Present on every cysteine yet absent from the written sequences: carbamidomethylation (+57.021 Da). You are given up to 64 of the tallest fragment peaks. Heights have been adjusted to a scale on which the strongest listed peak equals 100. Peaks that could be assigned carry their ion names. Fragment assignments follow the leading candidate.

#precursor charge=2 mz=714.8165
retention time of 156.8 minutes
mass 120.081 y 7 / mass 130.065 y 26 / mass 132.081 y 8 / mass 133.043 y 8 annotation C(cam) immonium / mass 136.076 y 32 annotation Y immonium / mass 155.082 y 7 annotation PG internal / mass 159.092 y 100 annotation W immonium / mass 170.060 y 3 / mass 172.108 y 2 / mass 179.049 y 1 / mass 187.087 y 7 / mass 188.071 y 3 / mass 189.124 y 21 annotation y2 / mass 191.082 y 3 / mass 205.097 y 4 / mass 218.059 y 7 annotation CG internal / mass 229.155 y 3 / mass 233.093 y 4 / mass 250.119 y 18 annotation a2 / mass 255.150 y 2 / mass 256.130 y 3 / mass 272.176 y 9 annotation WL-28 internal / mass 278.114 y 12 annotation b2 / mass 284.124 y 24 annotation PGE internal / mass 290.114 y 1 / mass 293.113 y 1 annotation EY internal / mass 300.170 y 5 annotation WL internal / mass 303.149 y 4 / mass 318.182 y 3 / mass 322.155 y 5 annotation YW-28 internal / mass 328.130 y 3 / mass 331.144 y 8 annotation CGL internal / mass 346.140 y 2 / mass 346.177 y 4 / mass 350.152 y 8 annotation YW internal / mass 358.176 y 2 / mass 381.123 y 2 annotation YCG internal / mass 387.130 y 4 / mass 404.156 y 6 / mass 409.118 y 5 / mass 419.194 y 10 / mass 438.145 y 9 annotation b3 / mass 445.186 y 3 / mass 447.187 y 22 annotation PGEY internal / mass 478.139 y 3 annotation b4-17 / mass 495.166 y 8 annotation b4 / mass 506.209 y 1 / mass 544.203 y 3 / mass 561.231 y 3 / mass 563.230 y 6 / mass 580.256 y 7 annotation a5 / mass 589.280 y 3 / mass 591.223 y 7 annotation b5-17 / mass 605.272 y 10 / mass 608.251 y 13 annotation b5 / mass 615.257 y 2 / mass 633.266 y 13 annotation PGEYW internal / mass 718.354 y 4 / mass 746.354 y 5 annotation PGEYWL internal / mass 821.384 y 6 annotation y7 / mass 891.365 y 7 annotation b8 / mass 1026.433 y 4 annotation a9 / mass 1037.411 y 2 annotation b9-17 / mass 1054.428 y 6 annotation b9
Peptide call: NYCGLPGEYWLG (near certain)
Cleavages seen: 7 of 11
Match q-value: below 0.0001
From protein: Fibrinogen beta chain (FGB, P02675)
Residues: 314-325
Species: Homo sapiens

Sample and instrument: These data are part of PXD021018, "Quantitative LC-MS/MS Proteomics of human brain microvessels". The sample was prepared from Homo sapiens. Sample details: material: brain microvessels; extract: tryptic peptides (FASP). The digesting enzyme was trypsin. Acquired on Q Exactive HF with HCD.